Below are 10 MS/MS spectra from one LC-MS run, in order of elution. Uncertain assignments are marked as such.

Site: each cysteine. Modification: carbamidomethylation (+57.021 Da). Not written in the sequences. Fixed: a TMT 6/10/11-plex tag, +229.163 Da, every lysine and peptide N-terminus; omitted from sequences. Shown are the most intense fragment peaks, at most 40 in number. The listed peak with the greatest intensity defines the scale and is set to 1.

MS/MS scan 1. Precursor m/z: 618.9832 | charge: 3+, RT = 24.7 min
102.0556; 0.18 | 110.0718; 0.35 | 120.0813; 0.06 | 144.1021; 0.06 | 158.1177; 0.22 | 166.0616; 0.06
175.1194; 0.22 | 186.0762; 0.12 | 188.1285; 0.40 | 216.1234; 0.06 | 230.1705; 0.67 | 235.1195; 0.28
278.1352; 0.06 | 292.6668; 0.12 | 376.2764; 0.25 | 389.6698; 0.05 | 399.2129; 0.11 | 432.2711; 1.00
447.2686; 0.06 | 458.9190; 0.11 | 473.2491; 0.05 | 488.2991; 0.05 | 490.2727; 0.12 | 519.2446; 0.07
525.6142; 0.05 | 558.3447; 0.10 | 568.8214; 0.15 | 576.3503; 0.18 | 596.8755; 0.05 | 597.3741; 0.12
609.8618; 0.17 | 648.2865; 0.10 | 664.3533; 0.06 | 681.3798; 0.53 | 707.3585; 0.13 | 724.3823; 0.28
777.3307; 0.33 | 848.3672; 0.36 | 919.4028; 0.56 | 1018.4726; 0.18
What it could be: unidentified

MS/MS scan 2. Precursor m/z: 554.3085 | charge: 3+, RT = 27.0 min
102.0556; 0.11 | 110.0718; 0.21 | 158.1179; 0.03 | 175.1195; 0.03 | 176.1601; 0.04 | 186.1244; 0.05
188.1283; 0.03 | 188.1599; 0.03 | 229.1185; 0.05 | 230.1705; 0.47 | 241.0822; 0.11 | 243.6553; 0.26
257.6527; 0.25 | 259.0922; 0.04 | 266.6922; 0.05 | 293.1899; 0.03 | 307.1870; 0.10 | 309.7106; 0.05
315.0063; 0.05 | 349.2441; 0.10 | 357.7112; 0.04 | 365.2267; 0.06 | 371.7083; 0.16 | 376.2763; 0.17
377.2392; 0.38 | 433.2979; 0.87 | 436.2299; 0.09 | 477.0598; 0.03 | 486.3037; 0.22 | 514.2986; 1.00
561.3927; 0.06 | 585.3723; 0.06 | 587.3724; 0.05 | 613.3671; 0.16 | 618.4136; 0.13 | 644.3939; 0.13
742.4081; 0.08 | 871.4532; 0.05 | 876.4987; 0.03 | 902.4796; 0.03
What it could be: none found

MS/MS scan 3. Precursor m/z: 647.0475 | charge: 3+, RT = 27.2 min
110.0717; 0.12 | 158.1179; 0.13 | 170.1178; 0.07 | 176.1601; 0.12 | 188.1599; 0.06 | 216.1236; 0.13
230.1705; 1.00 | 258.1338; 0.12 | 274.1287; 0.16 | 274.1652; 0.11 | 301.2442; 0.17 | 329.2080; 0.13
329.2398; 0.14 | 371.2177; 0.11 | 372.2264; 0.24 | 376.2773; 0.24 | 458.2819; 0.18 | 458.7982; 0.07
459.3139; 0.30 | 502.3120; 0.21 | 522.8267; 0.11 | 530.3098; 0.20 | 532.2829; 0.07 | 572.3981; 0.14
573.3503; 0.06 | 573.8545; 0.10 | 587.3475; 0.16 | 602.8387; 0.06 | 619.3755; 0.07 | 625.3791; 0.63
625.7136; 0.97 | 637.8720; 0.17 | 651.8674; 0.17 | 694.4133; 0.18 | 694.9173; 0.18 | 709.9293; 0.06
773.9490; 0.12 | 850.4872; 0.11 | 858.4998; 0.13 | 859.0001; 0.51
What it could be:
* VETKQEEIM(+15.99)K picked at isotope +1, 99%
Modifications: oxidation on M9
Monoisotopic mass: 1937.1112 Da
Bond coverage: 7 of 9
Source protein: Caveolae-associated protein 4 (Cavin4, A2AMM0)
Position in protein: 117-126
Order taken from the database: T3-K4, I8-M9
Fragment assignments:
230.1705,intact tag
301.2442,a1
329.2398,b1
376.2773,y1
458.2819,b2
458.7982,b4++
459.3139,y2-CH4SO
522.8267,b5++
572.3981,y3-CH4SO
587.3475,b6++
619.3755,y3-NH3
625.3791,precursor-CH4SO+++
625.7136,precursor-CH4SO+++ M+1
651.8674,b7++

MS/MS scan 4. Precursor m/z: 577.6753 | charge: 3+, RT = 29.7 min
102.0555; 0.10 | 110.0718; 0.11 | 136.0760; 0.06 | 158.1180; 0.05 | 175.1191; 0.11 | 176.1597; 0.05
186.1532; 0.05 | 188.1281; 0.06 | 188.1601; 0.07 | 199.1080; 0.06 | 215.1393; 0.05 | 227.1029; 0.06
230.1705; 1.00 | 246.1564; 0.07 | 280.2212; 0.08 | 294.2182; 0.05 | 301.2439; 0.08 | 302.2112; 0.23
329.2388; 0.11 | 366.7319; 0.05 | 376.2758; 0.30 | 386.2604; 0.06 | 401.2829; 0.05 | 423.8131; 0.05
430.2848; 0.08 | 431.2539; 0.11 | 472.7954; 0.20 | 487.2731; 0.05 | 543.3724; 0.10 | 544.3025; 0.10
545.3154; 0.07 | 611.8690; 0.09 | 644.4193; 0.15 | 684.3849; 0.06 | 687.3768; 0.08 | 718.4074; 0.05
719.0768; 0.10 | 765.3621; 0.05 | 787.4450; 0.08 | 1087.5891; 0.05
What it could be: no reliable match

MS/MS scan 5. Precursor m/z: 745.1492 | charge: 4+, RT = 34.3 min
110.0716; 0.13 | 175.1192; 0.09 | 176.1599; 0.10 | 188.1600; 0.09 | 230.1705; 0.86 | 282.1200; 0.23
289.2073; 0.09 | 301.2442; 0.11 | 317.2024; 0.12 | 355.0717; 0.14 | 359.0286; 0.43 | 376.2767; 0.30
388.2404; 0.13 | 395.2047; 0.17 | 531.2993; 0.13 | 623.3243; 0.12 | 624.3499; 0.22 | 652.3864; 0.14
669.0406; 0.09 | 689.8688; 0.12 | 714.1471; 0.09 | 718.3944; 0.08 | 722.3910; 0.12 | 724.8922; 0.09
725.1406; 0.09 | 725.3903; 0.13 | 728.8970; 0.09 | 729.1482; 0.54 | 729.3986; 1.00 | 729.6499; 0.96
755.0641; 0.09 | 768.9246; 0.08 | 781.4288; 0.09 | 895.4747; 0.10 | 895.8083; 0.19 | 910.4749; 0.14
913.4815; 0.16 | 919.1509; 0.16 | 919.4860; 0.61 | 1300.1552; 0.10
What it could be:
* SAE(+14.02)TEKEMANM(+15.99)KEEFEK, 85%
Modifications: methylation on E3 and oxidation on M11
Monoisotopic mass: 2976.5596 Da
Mass error: +2.7 ppm
Bond coverage: 10 of 16
Source protein: Myosin-1 (Myh1, Q5SX40)
Position in protein: 849-865
Order taken from the database: T4-E7, N10-K12, F15-E16
Fragment assignments:
230.1705,intact tag
289.2073,a1
317.2024,b1
376.2767,y1
388.2404,b2
531.2993,b3
624.3499,b7++
652.3864,y3
689.8688,b8++
725.3903,b9++
729.1482,precursor-CH4SO++++
729.3986,precursor-CH4SO++++ M+1
729.6499,precursor-CH4SO++++ M+2
781.4288,y4
910.4749,y5

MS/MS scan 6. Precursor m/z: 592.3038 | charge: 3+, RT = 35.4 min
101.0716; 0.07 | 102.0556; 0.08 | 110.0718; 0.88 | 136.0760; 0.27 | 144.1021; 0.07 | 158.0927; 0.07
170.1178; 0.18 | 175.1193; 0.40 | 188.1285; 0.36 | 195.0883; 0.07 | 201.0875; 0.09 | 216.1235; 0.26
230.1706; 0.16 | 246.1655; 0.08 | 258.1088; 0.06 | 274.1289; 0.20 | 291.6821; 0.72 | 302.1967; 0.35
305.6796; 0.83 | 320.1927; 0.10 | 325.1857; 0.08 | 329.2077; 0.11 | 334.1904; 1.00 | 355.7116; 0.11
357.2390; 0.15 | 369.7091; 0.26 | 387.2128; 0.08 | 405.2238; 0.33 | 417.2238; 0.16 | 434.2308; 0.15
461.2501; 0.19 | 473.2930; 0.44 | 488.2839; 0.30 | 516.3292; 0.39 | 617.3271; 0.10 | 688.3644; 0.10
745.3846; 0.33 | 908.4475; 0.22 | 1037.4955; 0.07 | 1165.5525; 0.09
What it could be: unassigned

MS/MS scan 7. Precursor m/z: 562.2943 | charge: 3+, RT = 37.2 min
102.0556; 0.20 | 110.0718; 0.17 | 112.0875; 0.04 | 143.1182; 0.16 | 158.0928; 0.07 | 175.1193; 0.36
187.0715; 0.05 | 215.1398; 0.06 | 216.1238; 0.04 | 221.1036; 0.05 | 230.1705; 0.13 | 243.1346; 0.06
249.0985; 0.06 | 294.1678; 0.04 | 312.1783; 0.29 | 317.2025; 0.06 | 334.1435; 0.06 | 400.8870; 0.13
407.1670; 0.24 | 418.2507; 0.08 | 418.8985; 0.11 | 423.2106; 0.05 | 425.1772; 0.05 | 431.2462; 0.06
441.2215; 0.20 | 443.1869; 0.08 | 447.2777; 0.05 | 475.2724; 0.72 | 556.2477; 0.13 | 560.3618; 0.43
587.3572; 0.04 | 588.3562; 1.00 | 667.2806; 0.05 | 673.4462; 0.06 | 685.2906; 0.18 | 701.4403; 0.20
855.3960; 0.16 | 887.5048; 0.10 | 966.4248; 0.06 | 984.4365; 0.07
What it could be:
* STGLIEGLEDEHR, 75%
Fragment assignments:
102.0556,immonium E
110.0718,immonium H
112.0875,immonium R-NH3
158.0928,y1-NH3
175.1193,y1
187.0715,internal-EG
215.1398,internal-IE-CO
230.1705,intact tag
243.1346,internal-IE
294.1678,y2-H2O
312.1783,y2
317.2025,b1
334.1435,y5-H2O++
418.2507,b2
423.2106,y3-H2O
441.2215,y3
447.2777,a3
475.2724,b3
556.2477,y4
560.3618,a4
588.3562,b4
667.2806,y5-H2O
673.4462,a5
685.2906,y5
701.4403,b5
855.3960,y7
887.5048,b7
966.4248,y8-H2O
984.4365,y8

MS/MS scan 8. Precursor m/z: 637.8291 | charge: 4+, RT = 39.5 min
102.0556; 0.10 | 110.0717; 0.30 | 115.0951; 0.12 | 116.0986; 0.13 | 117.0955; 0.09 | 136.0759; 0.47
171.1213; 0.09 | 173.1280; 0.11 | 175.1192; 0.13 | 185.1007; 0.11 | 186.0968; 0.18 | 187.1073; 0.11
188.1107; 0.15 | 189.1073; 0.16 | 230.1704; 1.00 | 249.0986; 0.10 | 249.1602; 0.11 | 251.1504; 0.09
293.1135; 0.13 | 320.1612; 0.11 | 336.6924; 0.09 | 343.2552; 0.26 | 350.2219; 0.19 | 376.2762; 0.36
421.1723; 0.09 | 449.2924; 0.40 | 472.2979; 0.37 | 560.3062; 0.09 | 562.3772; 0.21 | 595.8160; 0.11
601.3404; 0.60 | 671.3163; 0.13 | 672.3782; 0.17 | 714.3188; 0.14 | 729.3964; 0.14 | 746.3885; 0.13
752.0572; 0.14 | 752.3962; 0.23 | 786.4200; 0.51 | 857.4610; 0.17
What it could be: none found

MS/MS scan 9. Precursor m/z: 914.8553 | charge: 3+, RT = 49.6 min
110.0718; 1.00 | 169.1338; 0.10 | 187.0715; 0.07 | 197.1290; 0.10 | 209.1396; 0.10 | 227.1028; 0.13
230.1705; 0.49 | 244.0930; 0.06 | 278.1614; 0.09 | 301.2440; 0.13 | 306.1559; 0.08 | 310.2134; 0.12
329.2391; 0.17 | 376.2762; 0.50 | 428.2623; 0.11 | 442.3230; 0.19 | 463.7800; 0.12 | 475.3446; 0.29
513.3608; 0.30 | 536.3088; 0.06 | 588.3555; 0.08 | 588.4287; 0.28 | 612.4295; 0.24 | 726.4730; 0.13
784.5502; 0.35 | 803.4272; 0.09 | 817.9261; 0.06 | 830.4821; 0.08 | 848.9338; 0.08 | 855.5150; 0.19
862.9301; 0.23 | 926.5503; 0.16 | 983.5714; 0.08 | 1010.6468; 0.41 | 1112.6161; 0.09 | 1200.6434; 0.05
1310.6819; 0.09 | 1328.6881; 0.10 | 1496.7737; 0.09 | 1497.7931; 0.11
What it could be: none found

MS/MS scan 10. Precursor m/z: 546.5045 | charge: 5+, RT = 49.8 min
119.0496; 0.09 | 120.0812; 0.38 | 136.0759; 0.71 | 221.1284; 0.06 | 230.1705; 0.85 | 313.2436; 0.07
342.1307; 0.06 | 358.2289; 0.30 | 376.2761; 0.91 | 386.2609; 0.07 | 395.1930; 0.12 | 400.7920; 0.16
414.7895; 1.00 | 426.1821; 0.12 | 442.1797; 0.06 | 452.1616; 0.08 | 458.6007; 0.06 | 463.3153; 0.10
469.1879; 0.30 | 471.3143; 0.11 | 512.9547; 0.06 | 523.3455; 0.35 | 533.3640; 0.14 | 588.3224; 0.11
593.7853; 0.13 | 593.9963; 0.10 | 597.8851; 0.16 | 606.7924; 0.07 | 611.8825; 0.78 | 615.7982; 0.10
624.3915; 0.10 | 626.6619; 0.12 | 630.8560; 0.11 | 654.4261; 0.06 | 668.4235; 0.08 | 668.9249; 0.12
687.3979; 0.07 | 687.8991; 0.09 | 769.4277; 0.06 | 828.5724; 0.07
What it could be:
* QLKPPAELYPEDINTFK and a calcium ion in place of two protons (+37.947 Da), position not fixed by the fragments, 90%
Source protein: MICOS complex subunit Mic60 (Immt, Q8CAQ8)
Position in protein: 672-688
Fragment assignments:
120.0812,immonium F
136.0759,immonium Y
230.1705,intact tag
358.2289,b1
376.2761,y1
395.1930,internal-PPAE
414.7895,b3++
463.3153,b4++
471.3143,b2
523.3455,y2
606.7924,y8-H2O++
611.8825,b7++
615.7982,y8++
624.3915,y3
668.4235,b8++
668.9249,b8++ M+1
828.5724,b3

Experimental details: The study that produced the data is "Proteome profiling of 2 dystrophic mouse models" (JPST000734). Source organism: Mus musculus. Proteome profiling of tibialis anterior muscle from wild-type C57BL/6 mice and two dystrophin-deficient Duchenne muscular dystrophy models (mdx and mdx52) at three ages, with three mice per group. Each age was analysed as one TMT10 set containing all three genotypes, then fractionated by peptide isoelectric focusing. Sample conditions: strain: C57BL/6 background; material: tibialis anterior muscle; health: mixed: healthy and Duchenne muscular dystrophy models; time: 80 weeks of age; multiplexed genotypes: wild type, mdx, mdx52 (3 mice each); fraction: IEF fraction 69. Protein cleavage by trypsin. Instrument used: Q Exactive. Fragmentation used: HCD.